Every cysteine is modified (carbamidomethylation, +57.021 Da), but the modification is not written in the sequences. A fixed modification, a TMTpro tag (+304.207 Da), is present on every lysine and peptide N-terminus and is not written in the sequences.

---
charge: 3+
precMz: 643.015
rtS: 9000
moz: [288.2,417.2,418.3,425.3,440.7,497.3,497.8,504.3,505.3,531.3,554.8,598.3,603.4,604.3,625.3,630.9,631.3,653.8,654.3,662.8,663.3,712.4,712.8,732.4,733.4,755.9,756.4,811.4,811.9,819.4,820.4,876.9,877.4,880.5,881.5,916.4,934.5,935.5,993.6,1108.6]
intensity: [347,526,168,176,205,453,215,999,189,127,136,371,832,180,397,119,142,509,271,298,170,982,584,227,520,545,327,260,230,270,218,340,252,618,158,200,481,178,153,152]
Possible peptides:
  LLSDFLDSEVSELR: 0.99
Chemical formula: C79[13C]7H140N18[15N]2O29
Calculated monoisotopic mass: 1926.0271 Da
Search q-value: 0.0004
Protein's organism: Homo sapiens
Order not shown by the fragments: L1-L2, S3-D4
Annotation:
288.2,y2
417.2,y3
504.3,y4
603.4,y5
732.4,y6
819.4,y7
934.5,y8
531.3,b2
733.4,b4
880.5,b5
440.7,b5 2+
993.6,b6
1108.6,b7
554.8,b7 2+
662.8,b9 2+
712.4,b10 2+
876.9,b13 2+
916.4,y8-H2O
653.8,b9-H2O 2+
811.4,b12-H2O 2+
755.9,b11 2+ or y13 2+
505.3,y4 isotope
604.3,y5 isotope
881.5,b5 isotope
935.5,y8 isotope

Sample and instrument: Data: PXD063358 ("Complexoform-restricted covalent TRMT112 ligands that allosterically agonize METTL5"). This sample is of Homo sapiens origin. Experimental condition: strain: Ramos; material: cells; extract: streptavidin enrichment of probe-labelled proteins (protein-directed ABPP); method: TMT multiplex, MS3, Orbitrap; multiplexed conditions: DMSO or competitors FWG-1A, FWG-1B, FWG-2A, FWG-2B (50 µM, 3 h) followed by alkyne probes FWG-3A, FWG-3B, FWG-4A, FWG-4B (10 µM, 1 h); fraction: 07. For digestion, trypsin was used. Fragmentation type: CID. Fragment m/z values are accurate only to about 0.5.